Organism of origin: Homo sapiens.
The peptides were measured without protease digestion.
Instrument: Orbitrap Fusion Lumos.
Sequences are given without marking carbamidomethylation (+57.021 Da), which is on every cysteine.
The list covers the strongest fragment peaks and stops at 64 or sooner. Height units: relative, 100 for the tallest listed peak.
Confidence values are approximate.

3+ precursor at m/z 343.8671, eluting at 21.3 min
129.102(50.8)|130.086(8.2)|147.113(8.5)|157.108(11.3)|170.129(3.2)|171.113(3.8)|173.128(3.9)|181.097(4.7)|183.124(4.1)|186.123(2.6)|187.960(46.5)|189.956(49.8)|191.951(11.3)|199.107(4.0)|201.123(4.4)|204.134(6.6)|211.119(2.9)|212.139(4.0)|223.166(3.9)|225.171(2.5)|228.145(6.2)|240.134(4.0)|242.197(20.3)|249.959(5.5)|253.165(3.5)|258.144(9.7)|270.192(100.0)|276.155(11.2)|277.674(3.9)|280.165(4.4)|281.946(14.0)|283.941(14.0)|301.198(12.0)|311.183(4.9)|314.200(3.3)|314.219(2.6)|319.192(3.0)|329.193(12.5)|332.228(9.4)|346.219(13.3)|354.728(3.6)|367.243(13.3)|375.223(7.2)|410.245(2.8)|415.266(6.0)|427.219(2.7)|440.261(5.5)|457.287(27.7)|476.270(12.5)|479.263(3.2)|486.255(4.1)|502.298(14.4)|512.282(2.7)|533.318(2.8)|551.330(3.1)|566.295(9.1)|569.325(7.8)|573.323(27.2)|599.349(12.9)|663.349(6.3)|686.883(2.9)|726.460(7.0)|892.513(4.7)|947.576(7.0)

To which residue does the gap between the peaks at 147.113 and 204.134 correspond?
The peaks are 57.021 apart, matching glycine (G) with residue mass 57.021.

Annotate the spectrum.
147.113 y1; 204.134 y2; 332.228 y3; 479.263 y4; 240.134 y4(2+); 566.295 y5; 663.349 y6; 270.192 b2; 367.243 b3; 551.330 b5; 129.102 y1-H2O; 130.086 y1-NH3; 186.123 y2-H2O; 314.219 y3-H2O; 415.266 y4-CH4SO; 502.298 y5-CH4SO; 599.349 y6-CH4SO; 253.165 b2-NH3; 533.318 b5-H2O; 242.197 a2

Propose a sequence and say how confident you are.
{"RLPPSM[Oxidation]KGK": 0.99}

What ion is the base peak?
m/z 270.192, ion b2, the first 2 residues (RL), charge 1+.

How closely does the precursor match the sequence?
Theory gives m/z 343.8673; the error is then -0.6 ppm.